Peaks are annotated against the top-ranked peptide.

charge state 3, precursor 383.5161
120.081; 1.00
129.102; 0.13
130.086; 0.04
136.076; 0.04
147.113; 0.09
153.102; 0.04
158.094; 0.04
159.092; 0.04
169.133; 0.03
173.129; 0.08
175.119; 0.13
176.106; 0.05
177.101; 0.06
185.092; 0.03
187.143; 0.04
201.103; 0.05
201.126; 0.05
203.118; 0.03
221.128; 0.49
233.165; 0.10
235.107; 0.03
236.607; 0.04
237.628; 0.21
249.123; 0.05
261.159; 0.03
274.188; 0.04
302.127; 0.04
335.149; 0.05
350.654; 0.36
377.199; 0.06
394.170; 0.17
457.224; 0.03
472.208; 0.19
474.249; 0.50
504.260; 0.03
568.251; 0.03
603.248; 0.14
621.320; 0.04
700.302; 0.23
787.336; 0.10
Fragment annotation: 175.119: y_1 +R, 335.149: y_2 +C[Carbamidomethyl], 472.208: y_3 +H, 236.607: y_3++, 603.248: y_4 +M, 302.127: y_4++, 700.302: y_5 +P, 350.654: y_5++, 787.336: y_6 +S, 394.170: y_6++, 249.123: b_2 +TF, 158.094: y_1-NH3, 221.128: a_2, 185.092: int SP, 233.165: int FL-CO, 261.159: int FL, 120.081: immonium F
Best hit: TFLSPMHC[Carbamidomethyl]R (prob. 0.99)
Mods: carbamidomethylation on C8; Calculated monoisotopic mass: 1147.5267 Da; Mass error: -0.2 ppm; Intensity explained: 65%; Backbone bonds with an ion: 7 of 8; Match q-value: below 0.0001; Species: Dicentrarchus labrax; Measured neutral mass: 1147.526 Da

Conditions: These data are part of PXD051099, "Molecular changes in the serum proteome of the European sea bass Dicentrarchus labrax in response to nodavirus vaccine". Organism(s): Dicentrarchus labrax. Experimental condition: material: blood serum. Cleavage enzyme: trypsin. Mass spectrometer: Orbitrap Exploris 480.